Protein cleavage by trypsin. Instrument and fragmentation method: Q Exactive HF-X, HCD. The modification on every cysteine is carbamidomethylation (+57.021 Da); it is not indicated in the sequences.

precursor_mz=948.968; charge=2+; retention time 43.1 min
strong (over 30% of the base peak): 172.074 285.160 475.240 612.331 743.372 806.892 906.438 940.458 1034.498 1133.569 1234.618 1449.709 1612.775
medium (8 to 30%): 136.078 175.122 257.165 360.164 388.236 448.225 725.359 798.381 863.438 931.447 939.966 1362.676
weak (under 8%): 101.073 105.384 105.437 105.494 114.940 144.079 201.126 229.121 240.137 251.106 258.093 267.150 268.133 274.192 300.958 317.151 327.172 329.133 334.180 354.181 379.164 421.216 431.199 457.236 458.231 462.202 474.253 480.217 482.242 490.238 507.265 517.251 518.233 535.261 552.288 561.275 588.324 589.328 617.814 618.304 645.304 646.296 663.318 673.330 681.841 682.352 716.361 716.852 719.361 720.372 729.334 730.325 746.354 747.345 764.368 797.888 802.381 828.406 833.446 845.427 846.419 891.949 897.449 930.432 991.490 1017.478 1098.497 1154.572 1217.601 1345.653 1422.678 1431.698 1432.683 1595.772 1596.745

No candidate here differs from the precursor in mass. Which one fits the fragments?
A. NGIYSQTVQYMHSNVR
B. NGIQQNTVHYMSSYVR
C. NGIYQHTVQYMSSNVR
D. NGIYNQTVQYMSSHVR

NGIYSQTVQYMHSNVR, option A. Count the b and y ions that match: 25 for A, 8 for B, 13 for C and 12 for D.

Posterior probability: 99%
Fragment annotation: b3 = 285.160; y8 = 1034.498; b2 = 172.074; y10 = 1234.618; y5 = 612.331; y7 = 906.438; y12 = 1449.709; y13++ = 806.892; y13 = 1612.775; y6 = 743.372; precursor-NH3++ = 940.458; y9 = 1133.569; y12++ = 725.359; y11 = 1362.676; y1 = 175.122; a3 = 257.165; precursor-H2O++ = 939.966; imm. Y = 136.078; b4 = 448.225; b8 = 863.438; y3 = 388.236; y13-NH3++ = 798.381; b8-H2O = 845.427; b7-H2O = 746.354; y15++ = 891.949; b3-NH3 = 268.133; int TV = 201.126; b7 = 764.368; y13-H2O++ = 797.888; int YSQ = 379.164; y12-NH3 = 1432.683; b5 = 535.261; b7-NH3 = 747.345; b6 = 663.318; y8-NH3 = 1017.478; y2 = 274.192; a2 = 144.079; y11-NH3 = 1345.653; int GIY = 334.180; y11-NH3++ = 673.330; y12-H2O++ = 716.361; b6-H2O = 645.304; int YSQT = 480.217; b9 = 991.490; y11++ = 681.841; y12-H2O = 1431.698; b5-NH3 = 518.233; b12 = 1422.678; b8-NH3 = 846.419; b5-H2O = 517.251; b3-H2O = 267.150; b4-NH3 = 431.199; a5 = 507.265; y10++ = 617.814; int YS = 251.106; y10-NH3 = 1217.601; y12-NH3++ = 716.852; imm. Q = 101.073; b10 = 1154.572; int SQT = 317.151; b6-NH3 = 646.296; int GIYS = 421.216